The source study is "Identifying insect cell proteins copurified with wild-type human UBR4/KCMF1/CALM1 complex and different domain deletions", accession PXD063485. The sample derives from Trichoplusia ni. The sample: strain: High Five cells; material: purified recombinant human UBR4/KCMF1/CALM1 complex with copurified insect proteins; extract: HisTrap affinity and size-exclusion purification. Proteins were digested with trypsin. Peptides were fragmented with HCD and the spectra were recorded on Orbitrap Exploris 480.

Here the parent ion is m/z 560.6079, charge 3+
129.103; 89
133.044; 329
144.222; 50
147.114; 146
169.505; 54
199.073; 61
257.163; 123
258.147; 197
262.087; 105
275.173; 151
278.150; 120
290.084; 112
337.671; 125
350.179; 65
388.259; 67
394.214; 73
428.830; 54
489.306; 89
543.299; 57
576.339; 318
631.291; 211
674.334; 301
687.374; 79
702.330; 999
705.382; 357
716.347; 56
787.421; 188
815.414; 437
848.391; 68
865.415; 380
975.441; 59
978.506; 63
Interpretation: VDREMALC(+57.02)ESTLQK
Assignment confidence: 0.99
Also possible: nothing close
Modifications: carbamidomethylation on C8; Elemental formula: C68H118N20O25S2; Calculated mass: 1678.8018 Da; Error: +0.0 ppm; Intensity explained: 87%; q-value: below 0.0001; Neutral mass: 1678.802 Da
Annotated peaks:
mz,ion
147.114,y1 +K
275.173,y2 +Q
388.259,y3 +L
489.306,y4 +T
576.339,y5 +S
705.382,y6 +E
865.415,y7 +C(+57.02)
978.506,y8 +L
631.291,b5
702.330,b6 +A
815.414,b7 +L
975.441,b8 +C(+57.02)
129.103,y1-H2O
257.163,y2-H2O
258.147,y2-NH3
687.374,y6-H2O
848.391,y7-NH3
674.334,a6
787.421,a7
262.087,C(+57.02)E-CO internal
290.084,C(+57.02)E internal
133.044,imm C(cam)